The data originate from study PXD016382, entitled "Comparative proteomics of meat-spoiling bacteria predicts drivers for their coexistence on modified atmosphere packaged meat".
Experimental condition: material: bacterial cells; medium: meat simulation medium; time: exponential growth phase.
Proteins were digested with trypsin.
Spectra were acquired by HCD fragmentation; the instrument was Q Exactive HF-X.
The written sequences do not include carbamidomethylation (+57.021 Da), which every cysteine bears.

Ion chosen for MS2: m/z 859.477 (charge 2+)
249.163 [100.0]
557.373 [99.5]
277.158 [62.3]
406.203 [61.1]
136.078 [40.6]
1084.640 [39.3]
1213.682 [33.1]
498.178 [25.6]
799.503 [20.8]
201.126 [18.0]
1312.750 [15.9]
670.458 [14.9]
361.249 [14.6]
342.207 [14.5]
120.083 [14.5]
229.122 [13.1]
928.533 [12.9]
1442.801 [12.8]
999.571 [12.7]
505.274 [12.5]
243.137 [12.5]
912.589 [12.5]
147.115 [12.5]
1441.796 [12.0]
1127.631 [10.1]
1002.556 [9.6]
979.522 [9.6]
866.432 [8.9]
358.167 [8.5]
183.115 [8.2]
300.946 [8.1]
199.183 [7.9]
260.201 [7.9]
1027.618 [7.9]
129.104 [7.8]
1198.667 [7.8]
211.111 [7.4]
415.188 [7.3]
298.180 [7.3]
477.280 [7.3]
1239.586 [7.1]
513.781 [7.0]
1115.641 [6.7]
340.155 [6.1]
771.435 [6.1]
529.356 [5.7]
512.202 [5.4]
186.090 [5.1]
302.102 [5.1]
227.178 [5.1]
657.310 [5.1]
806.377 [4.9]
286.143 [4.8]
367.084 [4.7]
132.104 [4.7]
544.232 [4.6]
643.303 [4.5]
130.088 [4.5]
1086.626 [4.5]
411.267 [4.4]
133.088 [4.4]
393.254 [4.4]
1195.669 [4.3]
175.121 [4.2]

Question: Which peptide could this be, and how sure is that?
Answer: YIEVEGDIEIPVTIK, probability 0.99

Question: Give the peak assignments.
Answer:
129.104	y1-H2O
130.088	y1-NH3
136.078	imm. Y
147.115	y1
183.115	int(VT-H2O)
201.126	int(VT)
211.111	int(EV-H2O)
229.122	int(EV)
243.137	int(IE)
249.163	a2
260.201	y2
277.158	b2
286.143	int(VEG)
298.180	int(PVT)
302.102	int(EGD)
340.155	int(EVE-H2O)
342.207	int(IEV)
358.167	int(EVE)
361.249	y3
406.203	b3
411.267	int(IPVT)
415.188	int(EVEG)
477.280	a4
505.274	b4
557.373	y5
670.458	y6
799.503	y7
912.589	y8
1027.618	y9
1084.640	y10
1195.669	y11-H2O
1213.682	y11
1312.750	y12
1441.796	y13
1442.801	y13 iso1

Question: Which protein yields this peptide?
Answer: DUF1934 domain-containing protein (RAK27_09505, A0AAW9JUF0, Carnobacterium maltaromaticum), residues 45 to 59.

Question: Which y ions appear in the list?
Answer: y1, y2, y3, y5, y6, y7, y8, y9, y10, y11, y12 and y13.

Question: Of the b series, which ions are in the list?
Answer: b2, b3 and b4.

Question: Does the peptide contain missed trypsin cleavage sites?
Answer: No missed cleavages.